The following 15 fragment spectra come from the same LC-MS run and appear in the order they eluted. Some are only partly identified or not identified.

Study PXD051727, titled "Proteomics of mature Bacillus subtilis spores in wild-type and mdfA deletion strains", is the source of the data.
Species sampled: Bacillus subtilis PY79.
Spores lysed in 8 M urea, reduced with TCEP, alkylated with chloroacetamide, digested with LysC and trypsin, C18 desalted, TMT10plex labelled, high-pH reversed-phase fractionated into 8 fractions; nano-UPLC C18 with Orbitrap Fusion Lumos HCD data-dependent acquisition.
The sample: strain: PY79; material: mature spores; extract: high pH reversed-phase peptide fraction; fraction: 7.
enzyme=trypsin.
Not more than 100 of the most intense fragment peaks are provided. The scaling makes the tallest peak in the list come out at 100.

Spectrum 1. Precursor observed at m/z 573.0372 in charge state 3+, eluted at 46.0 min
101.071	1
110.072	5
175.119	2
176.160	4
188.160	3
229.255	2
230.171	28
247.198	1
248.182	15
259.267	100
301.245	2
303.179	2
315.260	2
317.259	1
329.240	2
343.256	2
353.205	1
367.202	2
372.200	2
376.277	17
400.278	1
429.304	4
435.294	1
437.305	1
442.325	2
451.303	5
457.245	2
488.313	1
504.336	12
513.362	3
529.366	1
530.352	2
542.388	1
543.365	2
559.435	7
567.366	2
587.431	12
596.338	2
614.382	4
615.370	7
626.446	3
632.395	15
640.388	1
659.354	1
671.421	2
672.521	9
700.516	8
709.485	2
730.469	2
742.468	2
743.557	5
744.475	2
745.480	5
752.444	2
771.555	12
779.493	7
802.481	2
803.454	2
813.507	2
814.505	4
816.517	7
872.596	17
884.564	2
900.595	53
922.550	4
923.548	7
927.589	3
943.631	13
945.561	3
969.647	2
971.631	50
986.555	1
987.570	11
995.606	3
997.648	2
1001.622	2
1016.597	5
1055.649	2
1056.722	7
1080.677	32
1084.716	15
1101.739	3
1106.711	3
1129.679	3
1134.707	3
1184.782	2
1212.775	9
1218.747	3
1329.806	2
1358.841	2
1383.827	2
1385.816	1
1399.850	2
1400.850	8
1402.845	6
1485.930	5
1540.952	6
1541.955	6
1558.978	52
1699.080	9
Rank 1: (+229.16)-K(+229.16)IAEAIQQK(+229.16) with an M+1 precursor
Posterior probability: 99%
Labelled peaks: Imm-Q = 101.071; intact tag = 230.171; y1 = 376.277; y2 = 504.336; a1 = 559.435; b1 = 587.431; y3-H2O = 614.382; y3-NH3 = 615.370; y3 = 632.395; a2 = 672.521; b2 = 700.516; a3 = 743.557; y4 = 745.480; b3 = 771.555; y5 = 816.517; a4 = 872.596; b4 = 900.595; y6 = 945.561; b5 = 971.631; y7 = 1016.597; a6 = 1056.722; b6 = 1084.716; y8 = 1129.679; a7 = 1184.782; b7 = 1212.775

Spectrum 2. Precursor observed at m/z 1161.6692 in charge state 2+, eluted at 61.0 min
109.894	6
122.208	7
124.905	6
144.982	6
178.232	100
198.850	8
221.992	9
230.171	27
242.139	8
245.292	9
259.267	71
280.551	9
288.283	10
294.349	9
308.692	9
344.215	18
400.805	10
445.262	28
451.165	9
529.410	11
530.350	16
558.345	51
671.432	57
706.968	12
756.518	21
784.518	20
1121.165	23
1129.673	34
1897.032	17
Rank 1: (+229.16)-NTILIM(+15.99)TSNVGASELK(+229.16)R with an M+1 precursor
Posterior probability: 90%
Labelled peaks: intact tag = 230.171; b1 = 344.215; b2 = 445.262; a3 = 530.350; b3 = 558.345; b4 = 671.432; a5 = 756.518; b5 = 784.518

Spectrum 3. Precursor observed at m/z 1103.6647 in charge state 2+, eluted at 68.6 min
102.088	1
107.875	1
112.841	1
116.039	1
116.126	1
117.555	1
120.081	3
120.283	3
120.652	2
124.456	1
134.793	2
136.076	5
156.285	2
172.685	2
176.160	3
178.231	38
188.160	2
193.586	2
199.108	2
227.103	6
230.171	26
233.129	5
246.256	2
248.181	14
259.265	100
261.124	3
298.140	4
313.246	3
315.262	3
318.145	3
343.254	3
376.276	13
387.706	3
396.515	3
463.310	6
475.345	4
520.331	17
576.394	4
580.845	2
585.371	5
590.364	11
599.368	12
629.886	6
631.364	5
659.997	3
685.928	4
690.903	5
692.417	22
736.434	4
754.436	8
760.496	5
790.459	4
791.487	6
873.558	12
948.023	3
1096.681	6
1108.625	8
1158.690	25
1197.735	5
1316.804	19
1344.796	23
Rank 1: (+229.16)-K(+229.16)TANIGDVIVC(+57.02)TVK(+229.16) with an M+1 precursor
Posterior probability: 85%
Other candidates: other [15%]
Labelled peaks: intact tag = 230.171; y1 = 376.276; y2 = 475.345; y3 = 576.394; b9++ = 685.928; b4 = 873.558; b7 = 1158.690

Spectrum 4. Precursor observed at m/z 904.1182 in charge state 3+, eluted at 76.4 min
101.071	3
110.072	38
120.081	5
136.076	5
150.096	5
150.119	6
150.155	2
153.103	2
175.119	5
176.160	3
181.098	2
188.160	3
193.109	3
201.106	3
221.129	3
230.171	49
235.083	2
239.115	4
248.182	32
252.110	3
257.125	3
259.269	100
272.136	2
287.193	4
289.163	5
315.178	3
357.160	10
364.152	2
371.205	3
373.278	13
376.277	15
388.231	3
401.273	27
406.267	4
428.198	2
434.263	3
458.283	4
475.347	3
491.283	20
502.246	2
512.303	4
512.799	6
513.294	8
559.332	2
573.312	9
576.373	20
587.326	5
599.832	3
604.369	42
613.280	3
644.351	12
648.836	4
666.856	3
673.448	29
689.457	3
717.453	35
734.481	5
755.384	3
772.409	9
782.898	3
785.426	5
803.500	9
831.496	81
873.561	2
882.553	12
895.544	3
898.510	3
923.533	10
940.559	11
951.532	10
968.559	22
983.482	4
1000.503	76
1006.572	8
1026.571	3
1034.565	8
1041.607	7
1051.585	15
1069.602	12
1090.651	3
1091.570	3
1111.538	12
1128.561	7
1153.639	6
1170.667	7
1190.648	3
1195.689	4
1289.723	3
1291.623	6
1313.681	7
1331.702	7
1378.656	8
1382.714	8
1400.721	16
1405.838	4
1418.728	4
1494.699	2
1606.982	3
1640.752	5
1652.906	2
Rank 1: (+229.16)-GFGILNHTFDSYQPMQAGQVGGR with an M+1 precursor
Posterior probability: 99%
Labelled peaks: Imm-Q = 101.071; Imm-H = 110.072; Imm-F = 120.081; Imm-Y = 136.076; y1 = 175.119; intact tag = 230.171; HT internal = 239.115; NH internal = 252.110; QAG internal = 257.125; y3-NH3 = 272.136; b1 = 287.193; y3 = 289.163; QPM internal = 357.160; TFD internal = 364.152; y4-NH3 = 371.205; y4 = 388.231; a2 = 406.267; PMQA internal = 428.198; b2 = 434.263; b3 = 491.283; y6 = 573.312; a4 = 576.373; b9-H2O++ = 599.832; b4 = 604.369; PMQAGQ internal = 613.280; y7 = 644.351; a5 = 689.457; b5 = 717.453; y8-NH3 = 755.384; y8 = 772.409; a6 = 803.500; b6 = 831.496; a7 = 940.559; b7-NH3 = 951.532; b7 = 968.559; y10-NH3 = 983.482; y10 = 1000.503; a8 = 1041.607; b8-H2O = 1051.585; b8 = 1069.602; y11-NH3 = 1111.538; y11 = 1128.561; y12 = 1291.623; b10-H2O = 1313.681; b10 = 1331.702; y13 = 1378.656; b11-H2O = 1400.721; b11 = 1418.728; y15 = 1640.752

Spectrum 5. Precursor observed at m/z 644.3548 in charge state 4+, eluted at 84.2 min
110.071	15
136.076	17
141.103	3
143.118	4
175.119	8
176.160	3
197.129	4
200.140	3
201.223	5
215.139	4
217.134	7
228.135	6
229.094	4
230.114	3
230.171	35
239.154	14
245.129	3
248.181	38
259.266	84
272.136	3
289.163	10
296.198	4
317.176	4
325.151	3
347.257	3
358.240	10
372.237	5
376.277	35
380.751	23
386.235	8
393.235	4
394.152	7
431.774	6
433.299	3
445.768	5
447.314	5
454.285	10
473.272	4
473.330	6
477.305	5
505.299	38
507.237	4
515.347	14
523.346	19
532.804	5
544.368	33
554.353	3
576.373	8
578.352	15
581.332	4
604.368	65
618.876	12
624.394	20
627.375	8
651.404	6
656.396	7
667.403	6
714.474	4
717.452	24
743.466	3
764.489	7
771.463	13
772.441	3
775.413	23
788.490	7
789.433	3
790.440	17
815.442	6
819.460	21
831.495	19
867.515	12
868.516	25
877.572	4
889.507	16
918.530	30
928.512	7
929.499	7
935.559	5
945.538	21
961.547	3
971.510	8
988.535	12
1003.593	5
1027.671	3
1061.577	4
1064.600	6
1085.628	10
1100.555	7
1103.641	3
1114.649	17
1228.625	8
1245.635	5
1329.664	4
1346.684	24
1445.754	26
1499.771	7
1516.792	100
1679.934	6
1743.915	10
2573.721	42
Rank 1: (+229.16)-GFAVLNNIAVTQEGRPLFENR
Posterior probability: 99%
Labelled peaks: y1 = 175.119; intact tag = 230.171; y2-NH3 = 272.136; y2 = 289.163; a3 = 477.305; b3 = 505.299; a4 = 576.373; b4 = 604.368; b5 = 717.452; y6 = 775.413; y14++ = 815.442; b6 = 831.495; b7-NH3 = 928.512; b7 = 945.538; y8-NH3 = 971.510; y8 = 988.535; y9-NH3 = 1100.555; y10 = 1245.635; y11-NH3 = 1329.664; y11 = 1346.684; y12 = 1445.754; y13-NH3 = 1499.771; y13 = 1516.792; y15 = 1743.915

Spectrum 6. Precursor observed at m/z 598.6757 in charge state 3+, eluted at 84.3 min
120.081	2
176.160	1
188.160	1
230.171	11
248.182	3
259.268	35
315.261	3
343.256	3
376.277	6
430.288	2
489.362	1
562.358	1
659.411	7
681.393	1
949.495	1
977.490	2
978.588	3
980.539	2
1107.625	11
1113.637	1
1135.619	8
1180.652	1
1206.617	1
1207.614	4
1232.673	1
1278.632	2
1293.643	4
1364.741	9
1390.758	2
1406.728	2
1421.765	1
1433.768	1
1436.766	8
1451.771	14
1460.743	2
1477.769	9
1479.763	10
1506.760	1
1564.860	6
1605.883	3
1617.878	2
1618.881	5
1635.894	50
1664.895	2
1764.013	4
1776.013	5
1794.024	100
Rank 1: (+229.16)-LSPSSLGLEPWK(+229.16) + a sodium ion in place of a proton (+21.982 Da) (site open)
Posterior probability: 90%
Labelled peaks: intact tag = 230.171; a1 = 315.261; b1 = 343.256; y1 = 376.277; b2 = 430.288; y2 = 562.358; y3 = 659.411; y6 = 980.539; a9 = 1107.625; b9 = 1135.619; y8 = 1180.652; b10 = 1232.673; y10 = 1364.741; y11-H2O = 1433.768; y11 = 1451.771; precursor = 1794.024

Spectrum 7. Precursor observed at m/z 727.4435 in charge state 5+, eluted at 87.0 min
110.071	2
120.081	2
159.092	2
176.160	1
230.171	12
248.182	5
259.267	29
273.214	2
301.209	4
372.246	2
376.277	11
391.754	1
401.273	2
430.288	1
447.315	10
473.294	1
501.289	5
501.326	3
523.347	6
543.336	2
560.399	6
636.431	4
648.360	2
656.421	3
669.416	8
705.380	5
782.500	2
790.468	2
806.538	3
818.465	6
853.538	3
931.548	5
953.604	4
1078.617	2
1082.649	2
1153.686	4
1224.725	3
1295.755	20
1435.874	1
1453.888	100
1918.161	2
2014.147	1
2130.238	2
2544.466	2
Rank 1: (+229.16)-SIAPAIALGNSVVHK(+229.16)PDIQTAISGGTIIAK(+229.16) with an M+3 precursor
Posterior probability: 40%
Other candidates: (+229.16)-SIAPAIALGNSVVHK(+229.16)PDIQTALSGGTIIAK(+229.16) with an M+3 precursor [40%]; (+229.16)-SIAPAIALGN(+0.98)SVVHK(+229.16)PDIQTAISGGTIIAK(+229.16) with an M+2 precursor [10%]
Labelled peaks (top candidate): Imm-H = 110.071; intact tag = 230.171; y1 = 376.277; b2 = 430.288; y2 = 447.315; b3 = 501.326; y3 = 560.399; b5 = 669.416; b6 = 782.500; b7 = 853.538; b11 = 1224.725; y21-NH3++ = 1295.755

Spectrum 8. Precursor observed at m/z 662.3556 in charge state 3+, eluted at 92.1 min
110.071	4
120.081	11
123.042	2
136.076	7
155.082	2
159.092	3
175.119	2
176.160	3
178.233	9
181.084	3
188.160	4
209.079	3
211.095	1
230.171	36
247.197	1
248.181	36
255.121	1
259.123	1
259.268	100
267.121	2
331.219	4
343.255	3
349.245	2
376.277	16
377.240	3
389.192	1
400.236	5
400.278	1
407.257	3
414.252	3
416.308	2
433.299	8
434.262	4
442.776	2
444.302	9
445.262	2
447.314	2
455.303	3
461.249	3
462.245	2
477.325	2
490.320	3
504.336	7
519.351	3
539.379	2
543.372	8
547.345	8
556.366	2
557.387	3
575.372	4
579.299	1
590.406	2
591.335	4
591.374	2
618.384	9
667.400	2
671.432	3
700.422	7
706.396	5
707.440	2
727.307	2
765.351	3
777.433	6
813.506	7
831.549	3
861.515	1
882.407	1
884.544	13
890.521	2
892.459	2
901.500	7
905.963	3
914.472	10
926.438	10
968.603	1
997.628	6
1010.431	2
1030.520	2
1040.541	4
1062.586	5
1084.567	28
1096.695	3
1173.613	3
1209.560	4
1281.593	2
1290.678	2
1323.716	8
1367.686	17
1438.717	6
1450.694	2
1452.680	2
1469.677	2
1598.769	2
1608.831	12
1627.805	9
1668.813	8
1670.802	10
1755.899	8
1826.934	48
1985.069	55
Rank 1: (+229.16)-FGLAPADTFFYQK(+229.16) with a sodium ion in place of a proton (+21.982 Da); the site is not settled
Posterior probability: 90%
Labelled peaks: Imm-F = 120.081; Imm-Y = 136.076; intact tag = 230.171; a1 = 349.245; y1 = 376.277; b1 = 377.240; b2 = 434.262; y2 = 504.336; a3 = 519.351; b3 = 547.345; b4 = 618.384; y3 = 667.400; y6 = 1062.586; y9 = 1367.686; y10 = 1438.717; y12 = 1608.831; precursor = 1985.069

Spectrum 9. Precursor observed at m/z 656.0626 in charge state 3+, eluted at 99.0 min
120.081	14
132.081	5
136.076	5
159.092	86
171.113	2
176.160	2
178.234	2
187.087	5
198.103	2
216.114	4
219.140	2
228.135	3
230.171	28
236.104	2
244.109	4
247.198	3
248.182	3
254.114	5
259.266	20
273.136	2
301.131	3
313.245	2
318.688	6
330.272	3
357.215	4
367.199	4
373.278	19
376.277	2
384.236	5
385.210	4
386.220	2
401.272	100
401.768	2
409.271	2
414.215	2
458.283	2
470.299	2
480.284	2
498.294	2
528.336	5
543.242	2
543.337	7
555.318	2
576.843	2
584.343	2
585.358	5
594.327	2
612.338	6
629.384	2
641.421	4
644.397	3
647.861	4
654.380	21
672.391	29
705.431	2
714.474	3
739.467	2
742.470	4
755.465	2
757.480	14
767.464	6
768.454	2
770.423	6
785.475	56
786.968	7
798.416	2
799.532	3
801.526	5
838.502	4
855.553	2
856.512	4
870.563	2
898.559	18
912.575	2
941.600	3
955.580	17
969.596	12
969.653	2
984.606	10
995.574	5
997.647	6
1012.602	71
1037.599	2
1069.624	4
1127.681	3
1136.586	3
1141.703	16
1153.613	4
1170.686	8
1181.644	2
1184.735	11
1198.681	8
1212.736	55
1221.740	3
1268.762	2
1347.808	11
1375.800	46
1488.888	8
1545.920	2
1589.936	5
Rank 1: no peptide assigned

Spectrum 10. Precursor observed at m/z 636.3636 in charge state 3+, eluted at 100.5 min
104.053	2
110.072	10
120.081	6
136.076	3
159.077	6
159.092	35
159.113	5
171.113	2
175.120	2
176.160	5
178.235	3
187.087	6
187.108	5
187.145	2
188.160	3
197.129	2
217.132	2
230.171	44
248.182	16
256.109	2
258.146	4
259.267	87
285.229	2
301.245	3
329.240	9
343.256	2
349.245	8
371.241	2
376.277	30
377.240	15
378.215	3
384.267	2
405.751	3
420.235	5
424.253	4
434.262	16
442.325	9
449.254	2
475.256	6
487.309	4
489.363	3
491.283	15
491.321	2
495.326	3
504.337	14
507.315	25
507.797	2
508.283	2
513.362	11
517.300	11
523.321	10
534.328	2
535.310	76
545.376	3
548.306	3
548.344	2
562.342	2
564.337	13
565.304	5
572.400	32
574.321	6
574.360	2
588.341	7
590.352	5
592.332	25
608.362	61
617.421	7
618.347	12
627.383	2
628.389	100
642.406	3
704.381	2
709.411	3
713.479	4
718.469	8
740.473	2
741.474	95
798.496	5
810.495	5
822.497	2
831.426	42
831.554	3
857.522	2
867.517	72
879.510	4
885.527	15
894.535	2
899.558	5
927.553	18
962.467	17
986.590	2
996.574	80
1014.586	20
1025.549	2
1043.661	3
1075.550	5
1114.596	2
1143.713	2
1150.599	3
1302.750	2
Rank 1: (+229.16)-MNIQDMILTLQK(+229.16) with an M+1 precursor
Posterior probability: 90%
Labelled peaks: Imm-M = 104.053; intact tag = 230.171; y1 = 376.277; b2 = 475.256; y2-NH3 = 487.309; y2 = 504.337; b3 = 588.341; y3 = 617.421; y4 = 718.469; b5 = 831.426; y5 = 831.554; b6 = 962.467; b7 = 1075.550

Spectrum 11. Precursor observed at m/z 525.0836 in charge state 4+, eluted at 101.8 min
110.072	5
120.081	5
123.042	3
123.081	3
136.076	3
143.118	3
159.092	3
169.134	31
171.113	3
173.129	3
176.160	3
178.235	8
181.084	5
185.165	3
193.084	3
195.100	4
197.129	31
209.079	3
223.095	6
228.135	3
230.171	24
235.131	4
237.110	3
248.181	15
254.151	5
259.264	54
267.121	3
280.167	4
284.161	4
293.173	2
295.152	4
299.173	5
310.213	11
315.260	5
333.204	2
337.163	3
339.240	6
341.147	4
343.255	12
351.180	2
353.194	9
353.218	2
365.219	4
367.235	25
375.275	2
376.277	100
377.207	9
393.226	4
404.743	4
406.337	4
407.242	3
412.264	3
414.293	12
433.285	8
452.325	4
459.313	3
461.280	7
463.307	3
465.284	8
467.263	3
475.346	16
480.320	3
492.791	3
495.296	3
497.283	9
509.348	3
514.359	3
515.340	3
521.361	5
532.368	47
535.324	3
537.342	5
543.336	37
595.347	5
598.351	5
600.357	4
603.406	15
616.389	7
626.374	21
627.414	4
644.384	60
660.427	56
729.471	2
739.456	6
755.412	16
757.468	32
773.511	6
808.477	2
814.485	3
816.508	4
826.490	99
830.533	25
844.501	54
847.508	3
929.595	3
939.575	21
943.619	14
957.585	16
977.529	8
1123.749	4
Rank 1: (+229.16)-IAETLSIPVIGIGAGVK(+229.16) with an M+1 precursor
Posterior probability: 99%
Labelled peaks: IG-CO internal = 143.118; PV-CO internal = 169.134; IG internal = 171.113; PV internal = 197.129; GIG internal = 228.135; intact tag = 230.171; GIGA internal = 299.173; IPV internal = 310.213; a1 = 315.260; b1 = 343.255; PVIG internal = 367.235; y1 = 376.277; b2 = 414.293; y2 = 475.346; PVIGI internal = 480.320; y3-H2O = 514.359; a3 = 515.340; y3 = 532.368; PVIGIG internal = 537.342; b3 = 543.336; y4 = 603.406; a4 = 616.389; b4-H2O = 626.374; b4 = 644.384; y5 = 660.427; a5 = 729.471; b5-H2O = 739.456; b5 = 757.468; y6 = 773.511; a6 = 816.508; b6-H2O = 826.490; y7 = 830.533; b6 = 844.501; a7 = 929.595; b7-H2O = 939.575; y8 = 943.619; b7 = 957.585

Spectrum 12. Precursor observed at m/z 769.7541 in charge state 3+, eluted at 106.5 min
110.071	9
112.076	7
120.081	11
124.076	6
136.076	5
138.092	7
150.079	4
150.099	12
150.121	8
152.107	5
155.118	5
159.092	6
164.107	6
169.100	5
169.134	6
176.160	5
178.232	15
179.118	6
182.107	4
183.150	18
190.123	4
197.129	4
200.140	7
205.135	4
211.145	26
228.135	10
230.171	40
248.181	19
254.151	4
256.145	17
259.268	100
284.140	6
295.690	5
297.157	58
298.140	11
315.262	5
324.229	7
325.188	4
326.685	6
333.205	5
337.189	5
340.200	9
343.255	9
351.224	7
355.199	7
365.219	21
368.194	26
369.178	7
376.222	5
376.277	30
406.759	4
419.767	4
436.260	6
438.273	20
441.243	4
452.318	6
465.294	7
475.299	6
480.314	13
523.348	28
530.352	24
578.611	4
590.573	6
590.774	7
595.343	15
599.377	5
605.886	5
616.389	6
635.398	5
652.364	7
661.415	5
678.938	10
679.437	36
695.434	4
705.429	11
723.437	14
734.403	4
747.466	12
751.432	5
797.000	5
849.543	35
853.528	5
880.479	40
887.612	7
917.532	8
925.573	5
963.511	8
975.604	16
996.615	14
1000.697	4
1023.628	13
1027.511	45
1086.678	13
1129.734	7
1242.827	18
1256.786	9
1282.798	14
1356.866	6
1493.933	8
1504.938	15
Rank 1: (+229.16)-LHN(+0.98)GVEM(+15.99)PWFGLGVFK(+229.16) with an M+1 precursor
Posterior probability: 55%
Other candidates: other [45%]
Labelled peaks: Imm-H = 110.071; Imm-F = 120.081; Imm-W = 159.092; GLG internal = 228.135; intact tag = 230.171; a1 = 315.262; b4++ = 326.685; b1 = 343.255; b5++ = 376.222; y1 = 376.277; a2 = 452.318; b2 = 480.314; y2 = 523.348; b3 = 595.343; b4 = 652.364; y4 = 679.437; a5 = 723.437; b5-NH3 = 734.403; b5 = 751.432; y6 = 849.543; b6 = 880.479; b7-CH4SO = 963.511; y7 = 996.615; b7 = 1027.511

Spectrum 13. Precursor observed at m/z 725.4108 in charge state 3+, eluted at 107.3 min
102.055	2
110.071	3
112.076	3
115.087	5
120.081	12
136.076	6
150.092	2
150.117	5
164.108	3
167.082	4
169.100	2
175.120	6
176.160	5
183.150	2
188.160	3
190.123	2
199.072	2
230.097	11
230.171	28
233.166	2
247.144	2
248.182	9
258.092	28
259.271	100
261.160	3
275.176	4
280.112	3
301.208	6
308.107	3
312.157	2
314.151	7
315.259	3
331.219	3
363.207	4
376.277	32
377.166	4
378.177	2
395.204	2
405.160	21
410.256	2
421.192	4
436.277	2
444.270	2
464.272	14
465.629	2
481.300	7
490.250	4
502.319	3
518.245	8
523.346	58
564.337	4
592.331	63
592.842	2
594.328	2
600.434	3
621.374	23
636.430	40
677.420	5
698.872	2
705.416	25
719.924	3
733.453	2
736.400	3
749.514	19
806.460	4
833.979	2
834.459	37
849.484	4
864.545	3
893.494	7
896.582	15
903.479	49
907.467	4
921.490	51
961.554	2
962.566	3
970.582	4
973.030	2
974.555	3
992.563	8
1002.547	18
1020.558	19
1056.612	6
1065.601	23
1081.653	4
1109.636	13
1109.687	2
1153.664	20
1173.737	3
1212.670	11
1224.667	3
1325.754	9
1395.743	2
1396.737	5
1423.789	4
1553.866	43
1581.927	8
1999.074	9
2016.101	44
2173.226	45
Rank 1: (+229.16)-TFN(+0.98)K(+229.16)DFLIDLIGYR
Posterior probability: 95%
Labelled peaks: Imm-F = 120.081; Imm-Y = 136.076; y1 = 175.120; intact tag = 230.171; b1 = 331.219; y3-NH3 = 378.177; y3 = 395.204; y5 = 621.374; b8++ = 719.924; y6 = 736.400; b10++ = 833.979; y7 = 849.484; y8 = 962.566; b5 = 1065.601; y9 = 1109.636; b6 = 1212.670; y10 = 1224.667; b7 = 1325.754; b9 = 1553.866; y11 = 1581.927
Looks chimeric with: (+229.16)-AYQIESVPC(+57.02)FLLFK(+229.16), 3+, precursor 725.08. Ions: y1 = 376.277; b2 = 464.272; y2 = 523.346; b3 = 592.331; y3 = 636.430; b4 = 705.416; y4 = 749.514; b5 = 834.459; y5 = 896.582; b6 = 921.490; b7 = 1020.558; y6 = 1056.612; y7 = 1153.664

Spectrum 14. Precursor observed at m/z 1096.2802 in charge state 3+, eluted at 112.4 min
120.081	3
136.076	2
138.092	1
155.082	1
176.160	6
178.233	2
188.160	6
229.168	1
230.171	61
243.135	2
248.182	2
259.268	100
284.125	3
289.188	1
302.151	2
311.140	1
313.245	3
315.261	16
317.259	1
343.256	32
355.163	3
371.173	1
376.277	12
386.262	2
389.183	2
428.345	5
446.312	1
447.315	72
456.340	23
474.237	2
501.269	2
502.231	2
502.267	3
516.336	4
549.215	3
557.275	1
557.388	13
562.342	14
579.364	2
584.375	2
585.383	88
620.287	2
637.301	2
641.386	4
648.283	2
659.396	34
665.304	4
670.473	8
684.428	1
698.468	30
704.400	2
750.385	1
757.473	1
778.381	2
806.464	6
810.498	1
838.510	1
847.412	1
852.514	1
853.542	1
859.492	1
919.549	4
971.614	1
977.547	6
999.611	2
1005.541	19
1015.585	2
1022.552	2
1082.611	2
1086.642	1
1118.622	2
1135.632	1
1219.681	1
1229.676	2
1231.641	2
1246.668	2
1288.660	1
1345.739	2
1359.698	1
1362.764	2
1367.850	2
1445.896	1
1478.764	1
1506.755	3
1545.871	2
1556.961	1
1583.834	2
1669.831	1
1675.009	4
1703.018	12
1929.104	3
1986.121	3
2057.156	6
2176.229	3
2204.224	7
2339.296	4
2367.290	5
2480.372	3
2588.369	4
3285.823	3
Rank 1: (+229.16)-LIEIPGFSC(+57.02)VK(+229.16)PEGAFYLFPN(+0.98)AK(+229.16) with an M+1 precursor
Posterior probability: 90%
Labelled peaks: Imm-F = 120.081; Imm-Y = 136.076; PG internal = 155.082; intact tag = 230.171; IE internal = 243.135; PEG internal = 284.125; PGF internal = 302.151; FY internal = 311.140; a1 = 315.261; b1 = 343.256; PEGA internal = 355.163; y1 = 376.277; PGFS internal = 389.183; a2 = 428.345; y2 = 447.315; b2 = 456.340; PEGAF internal = 502.231; PGFSC(+57.02) internal = 549.215; a3 = 557.388; y3 = 562.342; b3 = 585.383; y4-H2O = 641.386; PGFSC(+57.02)V internal = 648.283; y4 = 659.396; a4 = 670.473; b4 = 698.468; SC(+57.02)VK(+229.16) internal = 704.400; y5 = 806.464; y6 = 919.549; a7 = 971.614; b7 = 999.611; y7 = 1082.611; b8 = 1086.642; y8 = 1229.676; b9 = 1246.668; b10 = 1345.739; b20++ = 1362.764; y12 = 1583.834; a11 = 1675.009; b11 = 1703.018; b13 = 1929.104; b14 = 1986.121; b15 = 2057.156; a16 = 2176.229; b16 = 2204.224; a17 = 2339.296; b17 = 2367.290; b18 = 2480.372; y19 = 2588.369; precursor = 3285.823

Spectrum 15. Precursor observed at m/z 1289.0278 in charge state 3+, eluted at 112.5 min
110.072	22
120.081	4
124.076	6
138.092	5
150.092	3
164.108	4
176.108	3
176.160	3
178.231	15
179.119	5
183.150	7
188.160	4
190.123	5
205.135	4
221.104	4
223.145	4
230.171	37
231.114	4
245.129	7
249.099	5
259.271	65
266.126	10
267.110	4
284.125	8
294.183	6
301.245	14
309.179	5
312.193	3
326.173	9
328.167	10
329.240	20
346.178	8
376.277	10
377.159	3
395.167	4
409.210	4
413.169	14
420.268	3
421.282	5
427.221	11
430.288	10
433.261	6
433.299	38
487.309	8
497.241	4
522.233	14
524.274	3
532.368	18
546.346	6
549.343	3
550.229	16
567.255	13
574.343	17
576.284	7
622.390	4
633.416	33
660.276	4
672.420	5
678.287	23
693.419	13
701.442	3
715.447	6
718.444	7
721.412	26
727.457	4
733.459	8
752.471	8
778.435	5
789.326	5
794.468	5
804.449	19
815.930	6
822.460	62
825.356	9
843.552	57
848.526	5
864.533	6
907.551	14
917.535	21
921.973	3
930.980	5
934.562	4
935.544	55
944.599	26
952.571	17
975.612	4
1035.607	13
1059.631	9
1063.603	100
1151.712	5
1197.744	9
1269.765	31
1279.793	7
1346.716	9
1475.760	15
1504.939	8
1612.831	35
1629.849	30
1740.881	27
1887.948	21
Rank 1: (+229.16)-VTGSFTIQPGEEHQFPFTFTLPLDTPITVGK(+229.16) with an M+2 precursor
Posterior probability: 99%
Labelled peaks: Imm-H = 110.072; Imm-F = 120.081; intact tag = 230.171; FP internal = 245.129; EH-H2O internal = 249.099; HQ internal = 266.126; EH internal = 267.110; PGE internal = 284.125; TLP-H2O internal = 294.183; a1 = 301.245; TLP internal = 312.193; PLD internal = 326.173; PFT-H2O internal = 328.167; b1 = 329.240; PFT internal = 346.178; y1 = 376.277; EHQ-H2O internal = 377.159; EHQ internal = 395.167; PGEE internal = 413.169; PLDT internal = 427.221; b2 = 430.288; y2 = 433.299; b3 = 487.309; FTFT internal = 497.241; PLDTP internal = 524.274; y3 = 532.368; a4 = 546.346; PGEEH internal = 550.229; b4 = 574.343; y4 = 633.416; PGEEHQ internal = 678.287; a5 = 693.419; b5 = 721.412; a6 = 794.468; b6-H2O = 804.449; b6 = 822.460; y6 = 843.552; a7 = 907.551; b7-H2O = 917.535; b7 = 935.544; y7 = 944.599; a8 = 1035.607; y8 = 1059.631; b8 = 1063.603; y10 = 1269.765; b11 = 1346.716; b12 = 1475.760; b13 = 1612.831; b14 = 1740.881; b15 = 1887.948